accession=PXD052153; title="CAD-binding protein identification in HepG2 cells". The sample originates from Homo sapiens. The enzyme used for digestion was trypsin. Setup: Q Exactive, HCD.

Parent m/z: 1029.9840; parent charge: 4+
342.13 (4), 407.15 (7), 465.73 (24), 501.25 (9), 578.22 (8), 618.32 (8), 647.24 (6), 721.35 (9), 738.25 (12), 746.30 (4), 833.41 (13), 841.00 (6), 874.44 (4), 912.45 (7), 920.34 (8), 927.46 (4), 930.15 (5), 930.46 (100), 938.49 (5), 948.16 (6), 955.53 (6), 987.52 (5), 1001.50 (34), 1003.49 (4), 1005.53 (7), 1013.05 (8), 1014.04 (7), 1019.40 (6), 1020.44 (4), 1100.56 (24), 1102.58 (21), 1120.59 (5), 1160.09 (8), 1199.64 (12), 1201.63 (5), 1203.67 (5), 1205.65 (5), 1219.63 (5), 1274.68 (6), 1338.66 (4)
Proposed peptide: (cam)-DAYGNC(cam)VTVC(cam)NMENLDPLGIHTGESIVVAPSQTLNDR (30%)
Peak annotations:
y8	930.46
y9	1001.50
y8++	465.73
y10	1100.56
y21++	1102.58
y7	833.41
b6	738.25
y11	1199.64
y9++	501.25
y5	618.32
b5	578.22
y22++	1160.09
b8-H2O	920.34
b3	407.15
y17++	912.45